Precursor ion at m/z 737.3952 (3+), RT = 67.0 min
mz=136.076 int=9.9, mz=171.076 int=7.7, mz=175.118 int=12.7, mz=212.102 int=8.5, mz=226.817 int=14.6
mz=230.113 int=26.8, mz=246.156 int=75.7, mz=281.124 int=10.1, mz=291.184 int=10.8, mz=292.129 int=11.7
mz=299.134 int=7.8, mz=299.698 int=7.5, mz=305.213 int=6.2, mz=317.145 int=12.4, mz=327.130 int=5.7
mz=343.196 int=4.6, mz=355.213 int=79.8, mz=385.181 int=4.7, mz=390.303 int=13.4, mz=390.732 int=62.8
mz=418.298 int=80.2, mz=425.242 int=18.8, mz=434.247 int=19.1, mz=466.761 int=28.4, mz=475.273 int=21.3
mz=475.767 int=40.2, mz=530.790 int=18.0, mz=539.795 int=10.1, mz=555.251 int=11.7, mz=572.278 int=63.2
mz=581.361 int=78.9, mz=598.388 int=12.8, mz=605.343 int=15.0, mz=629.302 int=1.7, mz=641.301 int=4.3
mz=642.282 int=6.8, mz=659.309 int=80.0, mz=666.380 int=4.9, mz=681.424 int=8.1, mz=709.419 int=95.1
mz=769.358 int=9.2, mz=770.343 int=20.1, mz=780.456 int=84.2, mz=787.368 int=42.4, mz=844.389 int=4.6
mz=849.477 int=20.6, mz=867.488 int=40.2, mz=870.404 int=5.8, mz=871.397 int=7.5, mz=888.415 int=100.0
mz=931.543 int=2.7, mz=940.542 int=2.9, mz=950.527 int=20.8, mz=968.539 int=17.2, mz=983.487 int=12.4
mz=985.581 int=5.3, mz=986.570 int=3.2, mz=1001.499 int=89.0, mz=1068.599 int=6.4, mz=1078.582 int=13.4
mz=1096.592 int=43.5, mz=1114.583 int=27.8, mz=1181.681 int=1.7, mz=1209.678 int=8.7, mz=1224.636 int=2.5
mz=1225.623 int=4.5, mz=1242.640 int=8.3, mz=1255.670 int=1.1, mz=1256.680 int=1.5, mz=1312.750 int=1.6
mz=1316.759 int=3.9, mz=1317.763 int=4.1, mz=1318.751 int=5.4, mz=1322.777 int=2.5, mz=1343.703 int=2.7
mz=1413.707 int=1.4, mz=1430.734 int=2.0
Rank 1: (tmtpro)-IYQASTQILTQSPNDAR
Confidence: 0.99
Other possibilities: nothing close
Modifications: a TMTpro tag on the N-terminus; Calculated monoisotopic mass: 2209.1664 Da; Error: -1.2 ppm; Bonds covered: 14 of 16; Protein match: Adventurous gliding motility protein T (aglT, Q6MPL6); Location: 78-94; Precursor neutral mass: 2209.164 Da
Annotation: 175.118 y1 +R, 246.156 y2 +A, 572.278 y5 +PND, 659.309 y6 +S, 787.368 y7 +Q, 888.415 y8 +T, 1001.499 y9 +L, 1114.583 y10 +I, 1242.640 y11 +Q, 418.298 b1 +(tmtpro)-I, 581.361 b2 +Y, 709.419 b3 +Q, 780.456 b4 +A, 867.488 b5 +S, 968.539 b6 +T, 1096.592 b7 +Q, 1209.678 b8 +I, 555.251 y5-NH3, 641.301 y6-H2O, 642.282 y6-NH3, 769.358 y7-H2O, 770.343 y7-NH3, 385.181 y7-H2O^2, 870.404 y8-H2O, 983.487 y9-H2O, 1224.636 y11-H2O, 1225.623 y11-NH3, 1413.707 y13-NH3, 849.477 b5-H2O, 950.527 b6-H2O, 1078.582 b7-H2O, 390.303 a1, 681.424 a3, 940.542 a6, 1068.599 a7, 1181.681 a8, 212.102 int PN, 230.113 int TQ, 281.124 int SPN-H2O, 292.129 int YQ, 299.134 int SPN, 317.145 int STQ, 327.130 int PND, 343.196 int TQI, 136.076 immonium Y, 305.213 whole tag

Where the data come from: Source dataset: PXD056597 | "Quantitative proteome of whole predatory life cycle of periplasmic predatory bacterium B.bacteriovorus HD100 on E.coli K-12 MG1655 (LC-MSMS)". The sample comes from Bdellovibrio bacteriovorus HD100. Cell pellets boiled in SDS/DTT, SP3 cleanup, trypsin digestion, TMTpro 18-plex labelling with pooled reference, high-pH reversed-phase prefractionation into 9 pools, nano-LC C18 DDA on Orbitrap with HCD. The proteins were cleaved with trypsin. Measurements were performed with Orbitrap Fusion Lumos as the instrument.